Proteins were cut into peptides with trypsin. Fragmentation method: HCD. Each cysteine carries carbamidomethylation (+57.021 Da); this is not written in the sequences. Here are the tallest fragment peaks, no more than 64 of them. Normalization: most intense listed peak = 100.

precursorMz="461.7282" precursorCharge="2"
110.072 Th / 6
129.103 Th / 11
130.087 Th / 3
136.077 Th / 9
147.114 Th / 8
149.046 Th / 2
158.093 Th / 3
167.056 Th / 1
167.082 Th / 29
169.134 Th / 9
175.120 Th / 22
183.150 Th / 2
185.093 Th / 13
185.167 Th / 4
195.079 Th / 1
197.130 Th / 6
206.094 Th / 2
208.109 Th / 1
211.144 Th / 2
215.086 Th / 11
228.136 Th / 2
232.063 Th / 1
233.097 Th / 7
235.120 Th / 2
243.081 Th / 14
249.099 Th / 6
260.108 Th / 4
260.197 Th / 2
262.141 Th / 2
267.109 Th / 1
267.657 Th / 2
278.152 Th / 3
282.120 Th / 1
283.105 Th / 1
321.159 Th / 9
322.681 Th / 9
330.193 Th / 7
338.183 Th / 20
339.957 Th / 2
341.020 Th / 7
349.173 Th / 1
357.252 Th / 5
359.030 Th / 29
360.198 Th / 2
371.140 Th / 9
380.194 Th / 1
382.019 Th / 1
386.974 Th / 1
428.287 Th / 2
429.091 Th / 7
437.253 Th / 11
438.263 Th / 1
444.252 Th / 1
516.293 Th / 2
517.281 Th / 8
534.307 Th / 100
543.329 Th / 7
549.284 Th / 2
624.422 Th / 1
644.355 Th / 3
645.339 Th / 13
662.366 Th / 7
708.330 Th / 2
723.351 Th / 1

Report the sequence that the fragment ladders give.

The precursor at m/z 461.7282, charge 2+, has a neutral mass of 921.442 Da.

y series, read from the C-terminus, beginning at water plus a proton (19.018):
y1 175.120: +156.102 = R
y2 338.183: +163.063 = Y
y3 437.253: +99.070 = V
y4 534.307: +97.054 = P
y5 662.366: +128.059 = Q
MH+ exceeds the last y ion by 260.08, corresponding to a gap that could be E + M

These steps get as far as {260.08}QPVYR, leaving the gaps open.

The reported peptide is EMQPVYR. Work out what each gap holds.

Gap 260.08 -> EM (260.083)
Its calculated mass is 921.438 Da, and the precursor gives 921.442.

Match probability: 99%
Annotated peaks:
  175.120 y1+
  338.183 y2+
  437.253 y3+
  534.307 y4+
  267.657 y4++
  662.366 y5+
  158.093 y1-NH3+
  321.159 y2-NH3+
  516.293 y4-H2O+
  517.281 y4-NH3+
  645.339 y5-NH3+
  243.081 b2-H2O+
  371.140 b3-H2O+
  233.097 a2+
  169.134 internal PV-CO
  197.130 internal PV
  260.108 internal MQ
  136.077 immonium Y